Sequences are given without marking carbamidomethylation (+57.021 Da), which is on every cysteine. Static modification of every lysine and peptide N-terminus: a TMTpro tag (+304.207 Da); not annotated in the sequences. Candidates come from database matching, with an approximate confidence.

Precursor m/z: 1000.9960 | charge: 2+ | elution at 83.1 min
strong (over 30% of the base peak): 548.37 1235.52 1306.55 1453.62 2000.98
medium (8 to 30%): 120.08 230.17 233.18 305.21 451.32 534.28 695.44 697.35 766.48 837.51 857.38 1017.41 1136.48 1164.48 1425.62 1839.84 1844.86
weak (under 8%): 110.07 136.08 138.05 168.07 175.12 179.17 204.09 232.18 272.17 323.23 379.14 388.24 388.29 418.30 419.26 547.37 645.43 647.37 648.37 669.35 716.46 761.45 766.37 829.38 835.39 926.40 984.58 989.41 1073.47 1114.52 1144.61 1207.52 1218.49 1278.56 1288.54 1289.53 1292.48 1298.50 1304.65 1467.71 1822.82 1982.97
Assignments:
mz,ion
451.32,y1 +K
548.37,y2 +P
695.44,y3 +F
766.48,y4 +A
837.51,y5 +A
984.58,y6 +F
1144.61,y7 +C
1304.65,y8 +C
1467.71,y9 +Y
419.26,b1 +N
534.28,b2 +D
697.35,b3 +Y
857.38,b4 +C
1017.41,b5 +C
1164.48,b6 +F
1235.52,b7 +A
1306.55,b8 +A
1453.62,b9 +F
1218.49,b7-NH3
1288.54,b8-H2O
1289.53,b8-NH3
669.35,a3
829.38,a4
989.41,a5
1136.48,a6
1207.52,a7
1278.56,a8
1425.62,a9
2000.98,prec
379.14,internal-CFA
120.08,imm F
136.08,imm Y
305.21,intact tag
First choice: NDYCCFAAFPK
Match confidence: 0.99
Next best: none close
Precursor mass error: -0.3 ppm | Matched intensity: 78% | Bonds covered: 10 of 10 | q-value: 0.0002 | Observed mass: 1999.977 Da | Residues the ladder does not order: none

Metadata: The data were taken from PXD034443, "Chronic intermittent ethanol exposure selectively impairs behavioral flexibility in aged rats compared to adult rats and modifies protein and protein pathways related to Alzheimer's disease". Sample organism: Rattus norvegicus. Experimental condition: material: hippocampus; time: young adult (8 weeks old at start); tmt mix: ethanol gavage and water gavage rats; fraction: 7. The peptides come from proteins digested with trypsin. Spectrometer: Q Exactive HF.